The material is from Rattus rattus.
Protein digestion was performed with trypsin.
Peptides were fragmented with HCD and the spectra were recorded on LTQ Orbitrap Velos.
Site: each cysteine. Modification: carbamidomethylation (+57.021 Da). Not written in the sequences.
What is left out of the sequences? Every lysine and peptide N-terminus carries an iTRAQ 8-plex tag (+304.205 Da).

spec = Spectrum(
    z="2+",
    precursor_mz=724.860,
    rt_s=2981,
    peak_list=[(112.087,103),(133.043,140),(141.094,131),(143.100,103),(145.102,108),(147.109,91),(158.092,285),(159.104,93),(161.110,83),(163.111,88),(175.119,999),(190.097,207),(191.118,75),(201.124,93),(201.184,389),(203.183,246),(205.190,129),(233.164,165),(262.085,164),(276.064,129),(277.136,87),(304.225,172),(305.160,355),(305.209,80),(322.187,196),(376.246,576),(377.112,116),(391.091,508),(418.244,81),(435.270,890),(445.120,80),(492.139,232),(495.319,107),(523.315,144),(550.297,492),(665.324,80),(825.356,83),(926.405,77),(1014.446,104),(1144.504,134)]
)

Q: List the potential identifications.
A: AFTCDDLFR
Reliability: 99%

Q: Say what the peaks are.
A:
175.119: y1
322.187: y2
435.270: y3
550.297: y4
665.324: y5
825.356: y6
926.405: y7
376.246: b1
523.315: b2
1014.446: b6
158.092: y1-NH3
305.160: y2-NH3
418.244: y3-NH3
495.319: a2
262.085: int(TC)
276.064: int(CD)
377.112: int(TCD)
391.091: int(CDD)
492.139: int(TCDD)
112.087: imm(R-NH3)
133.043: imm(C(cam))
305.209: whole tag

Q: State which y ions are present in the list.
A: y1, y2, y3, y4, y5, y6 and y7.

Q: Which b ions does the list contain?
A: b1, b2 and b6.

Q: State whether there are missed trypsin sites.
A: It has none.

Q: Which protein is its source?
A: N-alpha-acetyltransferase 20 (Naa20, F7FBG0, Rattus norvegicus), residues 6 to 14; number of other genes with the same peptide: 1.